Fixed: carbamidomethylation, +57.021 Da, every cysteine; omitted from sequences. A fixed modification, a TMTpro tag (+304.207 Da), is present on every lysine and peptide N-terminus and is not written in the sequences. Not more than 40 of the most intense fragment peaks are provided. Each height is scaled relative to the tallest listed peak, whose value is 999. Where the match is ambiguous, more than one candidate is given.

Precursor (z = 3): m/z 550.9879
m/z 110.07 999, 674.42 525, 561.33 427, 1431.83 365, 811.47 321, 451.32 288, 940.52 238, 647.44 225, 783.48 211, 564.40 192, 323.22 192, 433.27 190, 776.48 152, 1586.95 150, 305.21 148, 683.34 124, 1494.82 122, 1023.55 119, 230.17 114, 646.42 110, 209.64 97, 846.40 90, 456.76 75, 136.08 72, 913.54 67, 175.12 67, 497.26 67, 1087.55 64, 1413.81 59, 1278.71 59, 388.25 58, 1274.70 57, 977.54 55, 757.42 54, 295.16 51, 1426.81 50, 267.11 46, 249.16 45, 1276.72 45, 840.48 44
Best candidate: QQLHEM[Oxidation]LK [high]
Modifications: oxidation on M6 | Chemical formula: C60[13C]14H125N15[15N]4O20S | Calculated monoisotopic mass: 1649.9420 Da | Precursor error: -0.1 ppm | Share of listed intensity explained: 69% | Bonds covered: 7 of 7 | Observed mass: 1649.942 Da | Order not shown by the fragments: none
Annotated peaks:
110.07  imm. H
267.11  internal-HE
305.21  intact tag
433.27  b1
451.32  y1
561.33  b2
564.40  y2
646.42  a3
647.44  y3-CH4SO
674.42  b3
776.48  y4-CH4SO
783.48  a4
811.47  b4
840.48  y4
913.54  y5-CH4SO
940.52  b5
977.54  y5
1023.55  b6-CH4SO
1087.55  b6

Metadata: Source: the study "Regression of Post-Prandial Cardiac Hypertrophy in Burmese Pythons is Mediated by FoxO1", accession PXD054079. Species of origin: Python bivittatus. Recorded for this sample: material: heart ventricle tissue; mixed: pooled feeding timepoints (TMT multiplex). The digesting enzyme was trypsin. Instrument | Q Exactive HF-X. Fragment peaks have been charge-reduced to 1+ wherever their charge could be determined.